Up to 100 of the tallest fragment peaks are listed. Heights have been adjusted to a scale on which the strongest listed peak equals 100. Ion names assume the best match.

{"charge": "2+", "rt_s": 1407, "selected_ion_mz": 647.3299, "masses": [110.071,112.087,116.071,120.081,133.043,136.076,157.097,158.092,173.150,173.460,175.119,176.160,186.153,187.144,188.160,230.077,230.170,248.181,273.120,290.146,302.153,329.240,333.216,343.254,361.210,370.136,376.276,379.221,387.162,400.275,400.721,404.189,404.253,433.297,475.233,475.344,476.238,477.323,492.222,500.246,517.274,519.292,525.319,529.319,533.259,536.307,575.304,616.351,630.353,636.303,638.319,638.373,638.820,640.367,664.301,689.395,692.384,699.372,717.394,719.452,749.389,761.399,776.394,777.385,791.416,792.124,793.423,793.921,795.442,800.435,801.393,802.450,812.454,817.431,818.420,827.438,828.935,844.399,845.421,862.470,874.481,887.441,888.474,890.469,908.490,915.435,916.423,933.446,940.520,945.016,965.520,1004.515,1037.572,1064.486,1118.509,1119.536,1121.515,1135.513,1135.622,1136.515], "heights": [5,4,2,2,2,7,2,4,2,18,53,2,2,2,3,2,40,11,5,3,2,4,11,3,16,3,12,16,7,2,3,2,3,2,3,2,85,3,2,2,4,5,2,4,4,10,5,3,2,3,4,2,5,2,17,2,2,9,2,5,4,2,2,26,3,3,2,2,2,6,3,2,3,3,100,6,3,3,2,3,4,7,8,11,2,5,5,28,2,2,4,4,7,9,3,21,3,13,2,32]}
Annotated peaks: y1 +R (175.119), y2 +D (290.146), y3 +N (404.189), y4 +L (517.274), y5 +L (630.353), y6 +M (761.399), y7 +G (818.420), y8 +N(deam) (933.446), b1 +(tmt)-M (361.210), b2 +N(deam) (476.238), b3 +G (533.259), b4 +M (664.301), b5 +L (777.385), b6 +L (890.469), b7 +N (1004.515), b8 +D (1119.536), y1-NH3 (158.092), y2-NH3 (273.120), y3-NH3 (387.162), y4-NH3 (500.246), y7-NH3 (801.393), y8-H2O (915.435), y8-NH3 (916.423), a1 (333.216), a4 (636.303), a5 (749.389), a6 (862.470), prec-H2O²⁺ (638.319), prec-NH3²⁺ (638.820), internal ND (230.077), internal GML (302.153), immonium R-NH3 (112.087), intact tag (230.170)
Call: (tmt)-MN(deam)GMLLNDR
How sure: high, 99%
Modifications: a TMT 6/10/11-plex tag on the N-terminus and deamidation on N2; Molecular formula: C50[13C]4H93N14[15N]O17S2; Calculated mass: 1292.6420 Da; Precursor mass error: +2.5 ppm; Explained intensity: 61%; Backbone bonds with an ion: 8 of 8; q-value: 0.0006; Precursor neutral mass: 1292.645 Da; Residues the ladder does not order: none

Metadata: The biological material was derived from Homo sapiens. Sample details: material: sperm from semen; clinical group: normal. Enzymatic digestion was performed using trypsin. For these measurements the instrument was Orbitrap Fusion and fragmentation was done by HCD.